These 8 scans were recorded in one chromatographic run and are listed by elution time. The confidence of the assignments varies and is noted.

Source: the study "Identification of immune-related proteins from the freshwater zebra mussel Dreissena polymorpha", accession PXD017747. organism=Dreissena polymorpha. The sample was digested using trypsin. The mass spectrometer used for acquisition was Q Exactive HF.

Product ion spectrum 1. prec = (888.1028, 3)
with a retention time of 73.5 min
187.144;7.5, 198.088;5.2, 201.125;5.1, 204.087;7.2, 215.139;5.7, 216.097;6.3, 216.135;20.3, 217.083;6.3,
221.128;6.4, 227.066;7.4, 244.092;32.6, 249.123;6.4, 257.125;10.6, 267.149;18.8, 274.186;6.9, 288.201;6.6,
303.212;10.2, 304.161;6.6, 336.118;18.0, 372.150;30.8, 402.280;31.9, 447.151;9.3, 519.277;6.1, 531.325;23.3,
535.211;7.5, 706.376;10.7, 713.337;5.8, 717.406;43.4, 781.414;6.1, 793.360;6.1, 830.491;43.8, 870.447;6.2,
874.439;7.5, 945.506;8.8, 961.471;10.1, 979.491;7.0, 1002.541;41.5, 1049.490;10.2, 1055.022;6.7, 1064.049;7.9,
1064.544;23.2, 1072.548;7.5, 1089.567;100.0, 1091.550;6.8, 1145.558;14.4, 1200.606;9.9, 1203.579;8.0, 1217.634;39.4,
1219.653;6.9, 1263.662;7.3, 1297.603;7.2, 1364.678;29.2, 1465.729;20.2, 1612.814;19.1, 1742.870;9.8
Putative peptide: GAQDYGLSKEFTFQSGDLWEVRK via the M+1 peak (confidence 99%)
Calculated monoisotopic mass: 2660.2871 Da; Intensity explained: 78%; Bond coverage: 15 of 22; Protein match: Calponin-homology (CH) domain-containing protein (DPMN_010357, A0A9D4S1G5); Protein's organism: Dreissena polymorpha; Stretches of unproven order: G1-Q3, G6-E10, R22-K23
Identified fragments:
| m/z | ion |
|---|---|
| 303.212 | y_2 |
| 402.280 | y_3 |
| 531.325 | y_4 |
| 717.406 | y_5 |
| 830.491 | y_6 |
| 945.506 | y_7 |
| 1002.541 | y_8 |
| 1089.567 | y_9 |
| 1217.634 | y_10 |
| 1364.678 | y_11 |
| 1465.729 | y_12 |
| 1612.814 | y_13 |
| 1064.049 | y_18^2 |
| 1145.558 | y_19^2 |
| 257.125 | b_3 |
| 372.150 | b_4 |
| 535.211 | b_5 |
| 1049.490 | b_10 |
| 1297.603 | b_12 |
| 1072.548 | y_9-NH3 |
| 1200.606 | y_10-NH3 |
| 1055.022 | y_18-H2O^2 |
| 198.088 | internal-QS-H2O |
| 201.125 | internal-LS |
| 216.097 | internal-QS |
| 216.135 | internal-SK |
| 221.128 | internal-FT-CO |
| 244.092 | internal-QD |
| 249.123 | internal-FT |
| 336.118 | internal-DYG |
| 1064.544 | y_18^2+i |

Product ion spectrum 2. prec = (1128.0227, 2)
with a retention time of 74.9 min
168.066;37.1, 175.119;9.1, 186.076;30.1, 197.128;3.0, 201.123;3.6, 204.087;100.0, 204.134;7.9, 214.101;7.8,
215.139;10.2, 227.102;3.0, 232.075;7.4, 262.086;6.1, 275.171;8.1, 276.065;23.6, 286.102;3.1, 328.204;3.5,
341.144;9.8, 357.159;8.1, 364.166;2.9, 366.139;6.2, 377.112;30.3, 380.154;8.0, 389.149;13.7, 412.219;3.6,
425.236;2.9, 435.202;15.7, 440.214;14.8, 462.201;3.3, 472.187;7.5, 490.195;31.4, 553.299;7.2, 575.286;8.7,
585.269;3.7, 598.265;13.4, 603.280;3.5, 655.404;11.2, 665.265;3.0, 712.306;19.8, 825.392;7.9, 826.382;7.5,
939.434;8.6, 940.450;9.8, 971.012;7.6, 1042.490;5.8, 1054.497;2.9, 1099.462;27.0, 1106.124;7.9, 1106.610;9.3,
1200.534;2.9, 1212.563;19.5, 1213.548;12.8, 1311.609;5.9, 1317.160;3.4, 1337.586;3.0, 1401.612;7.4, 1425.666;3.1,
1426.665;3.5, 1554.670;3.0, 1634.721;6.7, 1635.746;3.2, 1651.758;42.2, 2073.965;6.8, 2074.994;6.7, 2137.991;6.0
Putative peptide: ITC(cam)DLPENVIC(cam)NINYC(cam)AGK via the M+1 peak (confidence 99%)
Calculated monoisotopic mass: 2253.0228 Da; Intensity explained: 47%; Bond coverage: 14 of 18; Protein match: Chitin-binding type-2 domain-containing protein (DPMN_086255, A0A9D4BL03); Protein's organism: Dreissena polymorpha; Stretches of unproven order: I1-T2, C3-D4, P6-E7, G18-K19
Identified fragments:
| m/z | ion |
|---|---|
| 204.134 | y_2 |
| 275.171 | y_3 |
| 435.202 | y_4 |
| 598.265 | y_5 |
| 712.306 | y_6 |
| 825.392 | y_7 |
| 939.434 | y_8 |
| 1099.462 | y_9 |
| 1311.609 | y_11 |
| 1425.666 | y_12 |
| 1651.758 | y_14 |
| 826.382 | y_14^2 |
| 215.139 | b_2 |
| 490.195 | b_4 |
| 603.280 | b_5 |
| 1042.490 | b_9 |
| 1634.721 | y_14-NH3 |
| 197.128 | b_2-H2O |
| 357.159 | b_3-H2O |
| 472.187 | b_4-H2O |
| 585.269 | b_5-H2O |
| 462.201 | a_4 |
| 575.286 | a_5 |
| 341.144 | internal-PEN |
| 377.112 | internal-TC(cam)D |
| 389.149 | internal-C(cam)DL |
| 440.214 | internal-PENV |
| 553.299 | internal-PENVI |
| 1426.665 | y_12+i |

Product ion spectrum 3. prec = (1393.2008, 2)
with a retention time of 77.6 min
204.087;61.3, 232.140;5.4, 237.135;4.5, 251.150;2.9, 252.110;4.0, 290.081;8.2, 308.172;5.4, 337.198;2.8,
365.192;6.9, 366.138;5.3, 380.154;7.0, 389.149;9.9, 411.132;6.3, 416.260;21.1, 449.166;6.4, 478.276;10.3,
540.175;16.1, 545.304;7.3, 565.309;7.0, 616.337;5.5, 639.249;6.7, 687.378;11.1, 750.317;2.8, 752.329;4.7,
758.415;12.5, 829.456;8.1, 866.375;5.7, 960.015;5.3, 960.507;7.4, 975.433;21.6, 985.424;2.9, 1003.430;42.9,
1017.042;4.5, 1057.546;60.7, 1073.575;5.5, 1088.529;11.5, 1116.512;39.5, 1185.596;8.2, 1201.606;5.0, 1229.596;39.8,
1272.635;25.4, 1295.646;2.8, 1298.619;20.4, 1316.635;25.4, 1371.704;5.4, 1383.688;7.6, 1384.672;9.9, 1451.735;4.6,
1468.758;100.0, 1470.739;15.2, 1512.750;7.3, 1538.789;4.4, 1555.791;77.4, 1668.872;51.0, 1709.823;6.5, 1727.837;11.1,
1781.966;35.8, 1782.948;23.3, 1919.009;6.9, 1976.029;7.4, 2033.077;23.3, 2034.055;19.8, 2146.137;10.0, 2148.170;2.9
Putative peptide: AYC(cam)EVLGGH(ox)LLSPVSHSMAAAAEGALR via the M+2 peak (confidence 65%) / something unlisted (confidence 35%)
Identified fragments:
| m/z | ion |
|---|---|
| 416.260 | y_4 |
| 545.304 | y_5 |
| 616.337 | y_6 |
| 687.378 | y_7 |
| 758.415 | y_8 |
| 829.456 | y_9 |
| 1003.430 | b_9 |
| 1116.512 | b_10 |
| 1229.596 | b_11 |
| 1316.635 | b_12 |
| 1512.750 | b_14 |
| 985.424 | b_9-H2O |
| 1298.619 | b_12-H2O |
| 975.433 | a_9 |
| 1201.606 | a_11 |
| 389.149 | internal-C(cam)EV |

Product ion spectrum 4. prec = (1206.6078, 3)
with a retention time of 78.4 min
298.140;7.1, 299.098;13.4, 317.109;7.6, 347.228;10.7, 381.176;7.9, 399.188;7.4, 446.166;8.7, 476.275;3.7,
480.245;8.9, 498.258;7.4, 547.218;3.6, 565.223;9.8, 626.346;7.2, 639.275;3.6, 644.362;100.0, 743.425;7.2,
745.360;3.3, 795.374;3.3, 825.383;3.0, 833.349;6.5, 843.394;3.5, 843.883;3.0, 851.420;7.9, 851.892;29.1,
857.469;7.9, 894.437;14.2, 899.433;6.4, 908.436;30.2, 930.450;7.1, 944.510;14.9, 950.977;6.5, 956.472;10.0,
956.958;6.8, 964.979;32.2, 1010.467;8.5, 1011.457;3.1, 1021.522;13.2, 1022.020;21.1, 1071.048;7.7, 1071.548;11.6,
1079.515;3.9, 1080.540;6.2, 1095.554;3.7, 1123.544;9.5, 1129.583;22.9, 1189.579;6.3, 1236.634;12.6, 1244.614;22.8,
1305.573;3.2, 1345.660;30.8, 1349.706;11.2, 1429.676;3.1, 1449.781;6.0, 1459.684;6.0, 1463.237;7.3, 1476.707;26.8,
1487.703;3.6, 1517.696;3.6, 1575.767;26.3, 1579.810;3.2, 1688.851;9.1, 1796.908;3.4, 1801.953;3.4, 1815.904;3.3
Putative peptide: DNSFTKPAGDRDNVANILIVMTDGQSNVPAETVK via the M+1 peak (confidence 99%)
Calculated monoisotopic mass: 3615.7839 Da; Intensity explained: 76%; Bond coverage: 18 of 33; Protein match: Uncharacterized protein (DPMN_176532, A0A9D4E9N2); Protein's organism: Dreissena polymorpha; Stretches of unproven order: D1-S3, F4-T5, K6-R11, D12-V14, A15-N16, G24-Q25, P29-A30, T32-K34
Identified fragments:
| m/z | ion |
|---|---|
| 347.228 | y_3 |
| 476.275 | y_4 |
| 644.362 | y_6 |
| 743.425 | y_7 |
| 857.469 | y_8 |
| 944.510 | y_9 |
| 1129.583 | y_11 |
| 1244.614 | y_12 |
| 1345.660 | y_13 |
| 1476.707 | y_14 |
| 1575.767 | y_15 |
| 1688.851 | y_16 |
| 1801.953 | y_17 |
| 317.109 | b_3 |
| 565.223 | b_5 |
| 1189.579 | b_11 |
| 1517.696 | b_14 |
| 851.892 | b_16^2 |
| 908.436 | b_17^2 |
| 964.979 | b_18^2 |
| 1021.522 | b_19^2 |
| 1071.048 | b_20^2 |
| 626.346 | y_6-H2O |
| 1459.684 | y_14-NH3 |
| 299.098 | b_3-H2O |
| 446.166 | b_4-H2O |
| 547.218 | b_5-H2O |
| 843.394 | b_8-H2O |
| 899.433 | b_17-H2O^2 |
| 956.472 | b_18-NH3^2 |
| 298.140 | internal-PAE |
| 399.188 | internal-PAET |
| 498.258 | internal-PAETV |
| 1022.020 | b_19^2+i |
| 1071.548 | b_20^2+i |

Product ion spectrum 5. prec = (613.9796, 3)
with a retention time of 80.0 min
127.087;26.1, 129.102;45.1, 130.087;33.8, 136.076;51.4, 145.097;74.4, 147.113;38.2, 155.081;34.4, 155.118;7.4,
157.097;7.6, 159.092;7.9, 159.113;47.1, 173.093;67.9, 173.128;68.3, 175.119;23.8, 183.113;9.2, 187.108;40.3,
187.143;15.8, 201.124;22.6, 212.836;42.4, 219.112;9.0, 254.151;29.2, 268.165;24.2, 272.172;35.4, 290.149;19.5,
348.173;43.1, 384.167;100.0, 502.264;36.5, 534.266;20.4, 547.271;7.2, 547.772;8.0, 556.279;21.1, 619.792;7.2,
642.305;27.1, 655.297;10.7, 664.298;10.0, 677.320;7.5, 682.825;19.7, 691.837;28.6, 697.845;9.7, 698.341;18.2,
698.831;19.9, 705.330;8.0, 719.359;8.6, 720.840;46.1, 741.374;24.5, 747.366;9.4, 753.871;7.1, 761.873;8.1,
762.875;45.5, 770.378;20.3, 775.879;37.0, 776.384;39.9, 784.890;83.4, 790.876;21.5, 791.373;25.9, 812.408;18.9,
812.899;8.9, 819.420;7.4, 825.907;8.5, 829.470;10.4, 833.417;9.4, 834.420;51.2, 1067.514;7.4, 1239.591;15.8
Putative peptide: ATVSVVGDIMGPTLSNLK and a calcium ion in place of two protons (+37.947 Da), position not fixed by the fragments (confidence 40%) / something unlisted (confidence 60%)
Identified fragments:
| m/z | ion |
|---|---|
| 147.113 | y_1 |
| 642.305 | y_12^2 |
| 691.837 | y_13^2 |
| 741.374 | y_14^2 |
| 784.890 | y_15^2 |
| 834.420 | y_16^2 |
| 173.093 | b_2 |
| 129.102 | y_1-H2O |
| 130.087 | y_1-NH3 |
| 775.879 | y_15-H2O^2 |
| 825.907 | y_16-NH3^2 |
| 155.081 | b_2-H2O |
| 254.151 | b_3-H2O |
| 145.097 | a_2 |
| 776.384 | y_15-H2O^2+i |

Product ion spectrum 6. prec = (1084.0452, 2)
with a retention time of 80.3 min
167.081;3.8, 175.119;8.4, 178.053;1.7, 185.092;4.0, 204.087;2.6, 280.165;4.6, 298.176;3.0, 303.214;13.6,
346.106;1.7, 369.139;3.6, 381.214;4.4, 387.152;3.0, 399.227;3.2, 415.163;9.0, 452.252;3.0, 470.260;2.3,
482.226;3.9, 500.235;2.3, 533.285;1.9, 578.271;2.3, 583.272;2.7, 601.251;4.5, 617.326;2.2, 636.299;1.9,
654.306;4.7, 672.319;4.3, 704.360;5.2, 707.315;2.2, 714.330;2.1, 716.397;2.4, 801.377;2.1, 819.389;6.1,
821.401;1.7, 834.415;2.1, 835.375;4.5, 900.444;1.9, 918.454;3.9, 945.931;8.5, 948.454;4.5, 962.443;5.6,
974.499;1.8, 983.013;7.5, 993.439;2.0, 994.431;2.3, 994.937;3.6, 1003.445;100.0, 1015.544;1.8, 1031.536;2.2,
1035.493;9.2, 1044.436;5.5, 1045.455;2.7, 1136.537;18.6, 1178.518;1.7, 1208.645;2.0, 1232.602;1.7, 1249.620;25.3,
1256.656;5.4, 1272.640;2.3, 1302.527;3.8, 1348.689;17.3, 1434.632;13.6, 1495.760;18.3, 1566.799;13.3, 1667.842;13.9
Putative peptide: SDPSLTAFVLTSLQEC(pam)TQR (confidence 70%) / something unlisted (confidence 30%)
Identified fragments:
| m/z | ion |
|---|---|
| 175.119 | y_1 |
| 578.271 | y_4 |
| 707.315 | y_5 |
| 835.375 | y_6 |
| 948.454 | y_7 |
| 1035.493 | y_8 |
| 1136.537 | y_9 |
| 1249.620 | y_10 |
| 1348.689 | y_11 |
| 1495.760 | y_12 |
| 1566.799 | y_13 |
| 1667.842 | y_14 |
| 834.415 | y_14^2 |
| 983.013 | y_17^2 |
| 387.152 | b_4 |
| 500.235 | b_5 |
| 672.319 | b_7 |
| 819.389 | b_8 |
| 918.454 | b_9 |
| 1031.536 | b_10 |
| 1232.602 | y_10-NH3 |
| 974.499 | y_17-NH3^2 |
| 369.139 | b_4-H2O |
| 482.226 | b_5-H2O |
| 583.272 | b_6-H2O |
| 654.306 | b_7-H2O |
| 801.377 | b_8-H2O |
| 900.444 | b_9-H2O |
| 167.081 | internal-PS-H2O |
| 185.092 | internal-PS |
| 280.165 | internal-PSL-H2O |
| 298.176 | internal-PSL |
| 399.227 | internal-PSLT |
| 470.260 | internal-PSLTA |
| 617.326 | internal-PSLTAF |

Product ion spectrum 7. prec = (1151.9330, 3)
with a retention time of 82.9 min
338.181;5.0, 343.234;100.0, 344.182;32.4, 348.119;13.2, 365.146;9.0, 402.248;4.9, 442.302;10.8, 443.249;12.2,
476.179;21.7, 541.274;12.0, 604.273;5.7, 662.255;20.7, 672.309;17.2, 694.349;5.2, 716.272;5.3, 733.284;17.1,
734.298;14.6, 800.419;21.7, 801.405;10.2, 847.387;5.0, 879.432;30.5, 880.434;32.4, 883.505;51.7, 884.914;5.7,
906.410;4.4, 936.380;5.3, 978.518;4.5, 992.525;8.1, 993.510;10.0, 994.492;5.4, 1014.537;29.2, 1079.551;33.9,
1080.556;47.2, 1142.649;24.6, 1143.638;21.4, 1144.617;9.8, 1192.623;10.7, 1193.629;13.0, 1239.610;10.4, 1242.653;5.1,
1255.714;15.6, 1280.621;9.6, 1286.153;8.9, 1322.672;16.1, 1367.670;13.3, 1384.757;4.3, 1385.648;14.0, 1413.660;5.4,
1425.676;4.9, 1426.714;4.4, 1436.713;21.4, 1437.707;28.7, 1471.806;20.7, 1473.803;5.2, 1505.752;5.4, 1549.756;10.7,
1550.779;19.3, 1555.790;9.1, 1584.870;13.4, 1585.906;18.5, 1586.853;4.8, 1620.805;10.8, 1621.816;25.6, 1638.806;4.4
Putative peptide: TLEVC(cam)ASYLKDGVSNMVISEIKMPTGWVPVK via the M+2 peak (confidence 90%)
Calculated monoisotopic mass: 3450.7601 Da; Intensity explained: 40%; Bond coverage: 14 of 30; Protein match: Uncharacterized protein (DPMN_108189, A0A9D4QKP6); Protein's organism: Dreissena polymorpha; Stretches of unproven order: T1-E3, C5-D11, G12-V13, S14-M16, P24-W27, P29-K31
Identified fragments:
| m/z | ion |
|---|---|
| 343.234 | y_3 |
| 442.302 | y_4 |
| 883.505 | y_8 |
| 1014.537 | y_9 |
| 1142.649 | y_10 |
| 1255.714 | y_11 |
| 1384.757 | y_12 |
| 1471.806 | y_13 |
| 1584.870 | y_14 |
| 344.182 | b_3 |
| 443.249 | b_4 |
| 1280.621 | b_11 |
| 1436.713 | b_13 |
| 884.914 | b_16^2 |
| 1505.752 | b_27^2 |
| 906.410 | b_8-H2O |
| 541.274 | internal-PTGWV |
| 1437.707 | b_13+i |

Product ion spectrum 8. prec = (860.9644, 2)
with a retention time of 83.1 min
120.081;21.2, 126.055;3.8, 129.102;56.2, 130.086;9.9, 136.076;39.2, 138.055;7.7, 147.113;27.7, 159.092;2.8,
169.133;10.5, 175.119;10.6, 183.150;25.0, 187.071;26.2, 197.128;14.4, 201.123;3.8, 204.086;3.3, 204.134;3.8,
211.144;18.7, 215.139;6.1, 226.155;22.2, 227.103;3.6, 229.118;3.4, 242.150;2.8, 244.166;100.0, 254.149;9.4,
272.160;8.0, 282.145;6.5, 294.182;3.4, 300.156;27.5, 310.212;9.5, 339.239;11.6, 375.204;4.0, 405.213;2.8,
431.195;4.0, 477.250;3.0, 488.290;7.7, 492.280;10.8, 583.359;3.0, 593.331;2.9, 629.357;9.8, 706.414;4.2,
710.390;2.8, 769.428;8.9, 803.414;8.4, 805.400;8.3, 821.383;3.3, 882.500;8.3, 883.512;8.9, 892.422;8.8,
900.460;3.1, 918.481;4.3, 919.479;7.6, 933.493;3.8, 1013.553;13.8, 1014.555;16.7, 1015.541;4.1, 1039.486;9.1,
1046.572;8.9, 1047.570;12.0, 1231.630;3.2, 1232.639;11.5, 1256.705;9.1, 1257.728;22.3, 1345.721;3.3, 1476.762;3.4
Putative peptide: EGIYPIKIMADLMPK via the M+2 peak (confidence 99%)
Calculated monoisotopic mass: 1717.9147 Da; Intensity explained: 57%; Bond coverage: 10 of 14; Protein match: Uncharacterized protein (DPMN_108189, A0A9D4QKP6); Protein's organism: Dreissena polymorpha; Stretches of unproven order: E1-G2, P5-I6, M9-D11
Identified fragments:
| m/z | ion |
|---|---|
| 147.113 | y_1 |
| 244.166 | y_2 |
| 375.204 | y_3 |
| 488.290 | y_4 |
| 805.400 | y_7 |
| 918.481 | y_8 |
| 1046.572 | y_9 |
| 1256.705 | y_11 |
| 710.390 | y_12^2 |
| 187.071 | b_2 |
| 300.156 | b_3 |
| 1231.630 | b_11 |
| 129.102 | y_1-H2O |
| 130.086 | y_1-NH3 |
| 226.155 | y_2-H2O |
| 900.460 | y_8-H2O |
| 282.145 | b_3-H2O |
| 272.160 | a_3 |
| 339.239 | internal-PIK |
| 431.195 | internal-IMAD |
| 136.076 | imm Y |
| 919.479 | y_8+i |
| 1047.570 | y_9+i |
| 1232.639 | b_11+i |